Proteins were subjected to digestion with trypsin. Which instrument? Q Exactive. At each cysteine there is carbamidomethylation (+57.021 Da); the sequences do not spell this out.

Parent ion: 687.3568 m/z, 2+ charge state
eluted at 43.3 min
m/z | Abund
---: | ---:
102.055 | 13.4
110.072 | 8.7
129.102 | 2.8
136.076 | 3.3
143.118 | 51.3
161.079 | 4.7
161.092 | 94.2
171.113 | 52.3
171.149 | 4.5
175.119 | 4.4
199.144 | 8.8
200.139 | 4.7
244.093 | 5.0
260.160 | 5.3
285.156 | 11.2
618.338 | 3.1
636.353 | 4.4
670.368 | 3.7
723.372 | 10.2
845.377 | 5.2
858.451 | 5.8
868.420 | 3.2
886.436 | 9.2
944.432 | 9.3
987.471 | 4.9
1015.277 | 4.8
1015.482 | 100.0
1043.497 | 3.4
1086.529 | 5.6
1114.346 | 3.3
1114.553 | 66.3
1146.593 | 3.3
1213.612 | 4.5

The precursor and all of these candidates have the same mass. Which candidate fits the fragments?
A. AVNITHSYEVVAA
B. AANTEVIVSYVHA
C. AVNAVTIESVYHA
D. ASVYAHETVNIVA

(A)
Per candidate, the matched b and y ions number 10 for A, 0 for B, 2 for C and 0 for D.

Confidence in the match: 0.99
Interpreted peaks:
- b9, 1015.482
- y2, 161.092
- b10, 1114.553
- b2, 171.113
- a2, 143.118
- Imm-E, 102.055
- b3, 285.156
- b7, 723.372
- b8, 886.436
- internal VV, 199.144
- Imm-H, 110.072
- a8, 858.451
- y3, 260.160
- b11, 1213.612
- internal VV-CO, 171.149
- b6, 636.353
- Imm-Y, 136.076
- b6-H2O, 618.338